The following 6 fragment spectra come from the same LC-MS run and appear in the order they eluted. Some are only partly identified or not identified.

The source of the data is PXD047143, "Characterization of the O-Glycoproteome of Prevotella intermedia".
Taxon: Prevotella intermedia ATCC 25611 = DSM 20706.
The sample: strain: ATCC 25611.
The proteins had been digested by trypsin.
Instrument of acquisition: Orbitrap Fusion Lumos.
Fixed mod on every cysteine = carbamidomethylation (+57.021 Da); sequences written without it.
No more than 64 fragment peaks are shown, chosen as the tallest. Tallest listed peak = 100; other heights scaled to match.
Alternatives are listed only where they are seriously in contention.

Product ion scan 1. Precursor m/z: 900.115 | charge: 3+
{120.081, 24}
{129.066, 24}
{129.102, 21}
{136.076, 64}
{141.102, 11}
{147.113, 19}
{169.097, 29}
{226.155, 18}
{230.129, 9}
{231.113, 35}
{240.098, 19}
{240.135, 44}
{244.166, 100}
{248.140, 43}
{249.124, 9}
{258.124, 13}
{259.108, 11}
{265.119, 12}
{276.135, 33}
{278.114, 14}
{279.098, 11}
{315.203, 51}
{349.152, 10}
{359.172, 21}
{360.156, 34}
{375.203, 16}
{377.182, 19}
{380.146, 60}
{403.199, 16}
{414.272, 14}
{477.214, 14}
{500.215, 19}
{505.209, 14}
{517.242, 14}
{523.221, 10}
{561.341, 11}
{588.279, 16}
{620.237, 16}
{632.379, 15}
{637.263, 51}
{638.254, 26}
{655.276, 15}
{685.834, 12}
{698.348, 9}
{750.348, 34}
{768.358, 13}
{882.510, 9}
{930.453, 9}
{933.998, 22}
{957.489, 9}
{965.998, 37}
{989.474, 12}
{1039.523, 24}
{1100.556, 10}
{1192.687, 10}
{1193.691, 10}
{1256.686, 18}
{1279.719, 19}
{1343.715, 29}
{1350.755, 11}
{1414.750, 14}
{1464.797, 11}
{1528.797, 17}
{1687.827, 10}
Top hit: QFTYDIPADFN(deam)ASKMHVVAFVAPK isolated at M+1
Confidence: probable, 85%
Next best: something unlisted [unlikely, 15%]
Modified residues: deamidation on N11
Intensity explained: 58%
Order taken from the database: Q1-F2, Y4-D5, P7-V18
Assignments:
{120.081, 24} imm(F)
{129.066, 24} ?
{129.102, 21} y(1)-H2O
{136.076, 64} imm(Y)
{141.102, 11} int. PA-CO
{147.113, 19} y(1)
{169.097, 29} int. PA
{226.155, 18} y(2)-H2O
{230.129, 9} ?
{231.113, 35} int. FT-H2O
{240.098, 19} ?
{240.135, 44} ?
{244.166, 100} y(2)
{248.140, 43} a(2)
{249.124, 9} int. FT
{258.124, 13} b(2)-H2O
{259.108, 11} b(2)-NH3
{265.119, 12} int. TY
{276.135, 33} b(2)
{278.114, 14} ?
{279.098, 11} int. YD
{315.203, 51} y(3)
{349.152, 10} ?
{359.172, 21} b(3)-H2O
{360.156, 34} b(3)-NH3
{375.203, 16} ?
{377.182, 19} b(3)
{380.146, 60} int. TYD
{403.199, 16} ?
{414.272, 14} y(4)
{477.214, 14} ?
{500.215, 19} ?
{505.209, 14} ?
{517.242, 14} ?
{523.221, 10} b(4)-NH3
{561.341, 11} y(5)
{588.279, 16} ?
{620.237, 16} ?
{632.379, 15} y(6)
{637.263, 51} b(5)-H2O
{638.254, 26} ?
{655.276, 15} b(5)
{685.834, 12} ?
{698.348, 9} ?
{750.348, 34} b(6)-H2O
{768.358, 13} b(6)
{882.510, 9} ?
{930.453, 9} ?
{933.998, 22} ?
{957.489, 9} ?
{965.998, 37} ?
{989.474, 12} ?
{1039.523, 24} ?
{1100.556, 10} ?
{1192.687, 10} ?
{1193.691, 10} ?
{1256.686, 18} ?
{1279.719, 19} ?
{1343.715, 29} ?
{1350.755, 11} ?
{1414.750, 14} ?
{1464.797, 11} ?
{1528.797, 17} ?
{1687.827, 10} ?

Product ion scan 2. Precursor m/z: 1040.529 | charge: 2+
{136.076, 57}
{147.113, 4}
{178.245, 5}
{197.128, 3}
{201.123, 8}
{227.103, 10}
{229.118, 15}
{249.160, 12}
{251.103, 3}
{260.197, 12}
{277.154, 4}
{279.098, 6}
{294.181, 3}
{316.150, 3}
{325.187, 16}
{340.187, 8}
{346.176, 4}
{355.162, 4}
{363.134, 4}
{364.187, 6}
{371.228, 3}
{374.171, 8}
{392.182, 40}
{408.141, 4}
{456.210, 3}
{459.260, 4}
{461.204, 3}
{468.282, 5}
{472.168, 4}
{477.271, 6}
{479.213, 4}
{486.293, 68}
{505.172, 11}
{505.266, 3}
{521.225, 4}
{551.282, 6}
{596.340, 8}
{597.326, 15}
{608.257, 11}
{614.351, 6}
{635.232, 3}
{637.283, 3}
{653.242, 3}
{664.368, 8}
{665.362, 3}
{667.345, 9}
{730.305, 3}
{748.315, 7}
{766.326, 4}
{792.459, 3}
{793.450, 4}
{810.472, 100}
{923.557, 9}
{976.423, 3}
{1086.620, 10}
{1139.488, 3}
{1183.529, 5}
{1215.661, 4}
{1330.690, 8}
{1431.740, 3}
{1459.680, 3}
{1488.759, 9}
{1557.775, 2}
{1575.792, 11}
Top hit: LDYISGTN(deam)EYIPVQPELK
Confidence: confident, 99%
Modified residues: deamidation on N8
Intensity explained: 84%
Order taken from the database: L1-D2, P12-V13, P15-E16
Assignments:
{136.076, 57} imm(Y)
{147.113, 4} y(1)
{178.245, 5} ?
{197.128, 3} int. PV
{201.123, 8} a(2)
{227.103, 10} int. PE
{229.118, 15} b(2)
{249.160, 12} int. YI-CO
{251.103, 3} int. DY-CO
{260.197, 12} y(2)
{277.154, 4} int. YI
{279.098, 6} int. DY
{294.181, 3} ?
{316.150, 3} ?
{325.187, 16} int. PVQ
{340.187, 8} int. PEL
{346.176, 4} ?
{355.162, 4} int. QPE
{363.134, 4} ?
{364.187, 6} a(3)
{371.228, 3} y(3)-H2O
{374.171, 8} b(3)-H2O
{392.182, 40} b(3)
{408.141, 4} int. N(deam)EY
{456.210, 3} ?
{459.260, 4} ?
{461.204, 3} ?
{468.282, 5} y(4)-H2O
{472.168, 4} ?
{477.271, 6} a(4)
{479.213, 4} int. DYIS
{486.293, 68} y(4)
{505.172, 11} ?
{505.266, 3} b(4)
{521.225, 4} int. N(deam)EYI
{551.282, 6} int. PVQPE
{596.340, 8} y(5)-H2O
{597.326, 15} y(5)-NH3
{608.257, 11} ?
{614.351, 6} y(5)
{635.232, 3} ?
{637.283, 3} ?
{653.242, 3} ?
{664.368, 8} int. PVQPEL
{665.362, 3} ?
{667.345, 9} ?
{730.305, 3} ?
{748.315, 7} ?
{766.326, 4} ?
{792.459, 3} y(7)-H2O
{793.450, 4} y(7)-NH3
{810.472, 100} y(7)
{923.557, 9} y(8)
{976.423, 3} b(9)-H2O
{1086.620, 10} y(9)
{1139.488, 3} b(10)-H2O
{1183.529, 5} ?
{1215.661, 4} y(10)
{1330.690, 8} y(11)
{1431.740, 3} y(12)
{1459.680, 3} ?
{1488.759, 9} y(13)
{1557.775, 2} y(14)-H2O
{1575.792, 11} y(14)

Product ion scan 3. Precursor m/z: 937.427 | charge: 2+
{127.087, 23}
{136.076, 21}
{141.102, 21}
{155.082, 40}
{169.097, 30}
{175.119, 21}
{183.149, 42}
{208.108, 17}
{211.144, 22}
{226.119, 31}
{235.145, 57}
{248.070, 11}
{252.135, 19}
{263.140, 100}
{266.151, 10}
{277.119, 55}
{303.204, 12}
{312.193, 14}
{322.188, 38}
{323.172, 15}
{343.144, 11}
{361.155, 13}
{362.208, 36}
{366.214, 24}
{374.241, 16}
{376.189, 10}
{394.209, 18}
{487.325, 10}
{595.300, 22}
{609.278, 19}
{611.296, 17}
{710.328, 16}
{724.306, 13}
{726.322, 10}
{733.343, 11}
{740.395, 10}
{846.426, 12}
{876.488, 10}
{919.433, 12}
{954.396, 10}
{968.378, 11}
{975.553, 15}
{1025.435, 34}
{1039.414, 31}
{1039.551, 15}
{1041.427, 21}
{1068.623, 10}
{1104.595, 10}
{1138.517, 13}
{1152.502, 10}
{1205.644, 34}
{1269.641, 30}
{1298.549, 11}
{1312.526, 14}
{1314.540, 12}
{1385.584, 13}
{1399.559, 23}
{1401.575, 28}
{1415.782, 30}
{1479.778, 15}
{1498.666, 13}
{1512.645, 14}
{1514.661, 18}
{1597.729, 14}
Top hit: no confident match

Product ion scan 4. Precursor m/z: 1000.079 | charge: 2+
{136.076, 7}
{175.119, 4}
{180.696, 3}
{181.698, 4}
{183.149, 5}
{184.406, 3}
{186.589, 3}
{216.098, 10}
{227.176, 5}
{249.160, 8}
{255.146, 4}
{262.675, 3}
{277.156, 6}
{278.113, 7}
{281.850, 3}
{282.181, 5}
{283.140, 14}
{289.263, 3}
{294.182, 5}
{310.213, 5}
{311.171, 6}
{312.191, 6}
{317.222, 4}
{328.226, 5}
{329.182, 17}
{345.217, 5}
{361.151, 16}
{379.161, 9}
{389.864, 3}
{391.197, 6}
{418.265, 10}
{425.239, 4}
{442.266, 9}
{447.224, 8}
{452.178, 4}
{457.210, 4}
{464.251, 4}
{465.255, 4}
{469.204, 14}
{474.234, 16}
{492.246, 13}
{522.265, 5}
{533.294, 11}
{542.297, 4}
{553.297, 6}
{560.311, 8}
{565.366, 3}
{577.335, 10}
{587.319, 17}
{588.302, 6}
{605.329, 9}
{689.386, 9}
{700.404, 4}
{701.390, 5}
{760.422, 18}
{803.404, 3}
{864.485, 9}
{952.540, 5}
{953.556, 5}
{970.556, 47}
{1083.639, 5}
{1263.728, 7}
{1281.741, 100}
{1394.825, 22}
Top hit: IYNTLLPTLPIAGVDGTLK
Confidence: confident, 99%
Modified residues: none
Intensity explained: 77%
Order taken from the database: I1-Y2, P7-T8, P10-I11, G13-V14, G16-K19
Assignments:
{136.076, 7} imm(Y)
{175.119, 4} ?
{180.696, 3} ?
{181.698, 4} ?
{183.149, 5} ?
{184.406, 3} ?
{186.589, 3} ?
{216.098, 10} int. NT
{227.176, 5} int. LL
{249.160, 8} a(2)
{255.146, 4} ?
{262.675, 3} ?
{277.156, 6} b(2)
{278.113, 7} int. YN
{281.850, 3} ?
{282.181, 5} int. PIA
{283.140, 14} ?
{289.263, 3} ?
{294.182, 5} int. LPT-H2O
{310.213, 5} int. TLL-H2O
{311.171, 6} int. NTL-H2O
{312.191, 6} int. LPT
{317.222, 4} ?
{328.226, 5} int. TLL
{329.182, 17} int. NTL
{345.217, 5} ?
{361.151, 16} int. YNT-H2O
{379.161, 9} int. YNT
{389.864, 3} ?
{391.197, 6} b(3)
{418.265, 10} y(4)
{425.239, 4} ?
{442.266, 9} int. NTLL
{447.224, 8} ?
{452.178, 4} ?
{457.210, 4} ?
{464.251, 4} a(4)
{465.255, 4} ?
{469.204, 14} ?
{474.234, 16} b(4)-H2O
{492.246, 13} b(4)
{522.265, 5} ?
{533.294, 11} y(5)
{542.297, 4} ?
{553.297, 6} int. PIAGVD
{560.311, 8} ?
{565.366, 3} ?
{577.335, 10} a(5)
{587.319, 17} b(5)-H2O
{588.302, 6} b(5)-NH3
{605.329, 9} b(5)
{689.386, 9} y(7)
{700.404, 4} b(6)-H2O
{701.390, 5} b(6)-NH3
{760.422, 18} y(8)
{803.404, 3} ?
{864.485, 9} ?
{952.540, 5} y(10)-H2O
{953.556, 5} ?
{970.556, 47} y(10)
{1083.639, 5} y(11)
{1263.728, 7} y(13)-H2O
{1281.741, 100} y(13)
{1394.825, 22} y(14)

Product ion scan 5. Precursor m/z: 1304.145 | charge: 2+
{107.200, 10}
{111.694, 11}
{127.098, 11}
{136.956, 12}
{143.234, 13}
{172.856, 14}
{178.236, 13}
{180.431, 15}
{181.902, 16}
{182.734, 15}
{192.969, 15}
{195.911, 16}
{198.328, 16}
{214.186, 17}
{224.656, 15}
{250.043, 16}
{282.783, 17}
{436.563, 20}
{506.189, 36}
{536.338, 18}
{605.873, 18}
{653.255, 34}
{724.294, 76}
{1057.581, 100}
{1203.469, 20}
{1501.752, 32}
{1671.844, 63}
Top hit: (ac)-YANDFALVGLSQNDPTLLQCGIR
Confidence: possible, 40%
Next best: something unlisted [possible, 60%]
Assignments:
{107.200, 10} ?
{111.694, 11} ?
{127.098, 11} ?
{136.956, 12} ?
{143.234, 13} ?
{172.856, 14} ?
{178.236, 13} ?
{180.431, 15} ?
{181.902, 16} ?
{182.734, 15} ?
{192.969, 15} ?
{195.911, 16} ?
{198.328, 16} ?
{214.186, 17} ?
{224.656, 15} ?
{250.043, 16} ?
{282.783, 17} ?
{436.563, 20} ?
{506.189, 36} b(4)
{536.338, 18} ?
{605.873, 18} ?
{653.255, 34} b(5)
{724.294, 76} b(6)
{1057.581, 100} y(9)
{1203.469, 20} ?
{1501.752, 32} y(13)
{1671.844, 63} y(15)

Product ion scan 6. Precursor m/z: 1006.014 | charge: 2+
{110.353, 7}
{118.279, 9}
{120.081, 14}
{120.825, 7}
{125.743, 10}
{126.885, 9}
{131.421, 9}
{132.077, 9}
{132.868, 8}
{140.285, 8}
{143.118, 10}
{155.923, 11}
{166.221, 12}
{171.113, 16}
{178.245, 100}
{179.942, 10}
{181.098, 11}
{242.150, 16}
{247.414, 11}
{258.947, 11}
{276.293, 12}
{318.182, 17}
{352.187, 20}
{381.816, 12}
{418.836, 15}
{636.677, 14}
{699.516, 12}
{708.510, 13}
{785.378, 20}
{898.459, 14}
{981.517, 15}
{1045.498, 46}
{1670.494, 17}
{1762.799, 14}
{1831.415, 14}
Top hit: AGIAQQTDIM(ox)PTVFGILGY
Confidence: probable, 90%
Modified residues: oxidation on M10
Intensity explained: 26%
Order taken from the database: A1-I3, A4-D8, P11-I16, L17-Y19
Assignments:
{110.353, 7} ?
{118.279, 9} ?
{120.081, 14} imm(F)
{120.825, 7} ?
{125.743, 10} ?
{126.885, 9} ?
{131.421, 9} ?
{132.077, 9} ?
{132.868, 8} ?
{140.285, 8} ?
{143.118, 10} ?
{155.923, 11} ?
{166.221, 12} ?
{171.113, 16} ?
{178.245, 100} ?
{179.942, 10} ?
{181.098, 11} ?
{242.150, 16} b(3)
{247.414, 11} ?
{258.947, 11} ?
{276.293, 12} ?
{318.182, 17} int. FGI
{352.187, 20} y(3)
{381.816, 12} ?
{418.836, 15} ?
{636.677, 14} ?
{699.516, 12} ?
{708.510, 13} ?
{785.378, 20} b(8)
{898.459, 14} b(9)
{981.517, 15} ?
{1045.498, 46} b(10)
{1670.494, 17} ?
{1762.799, 14} ?
{1831.415, 14} ?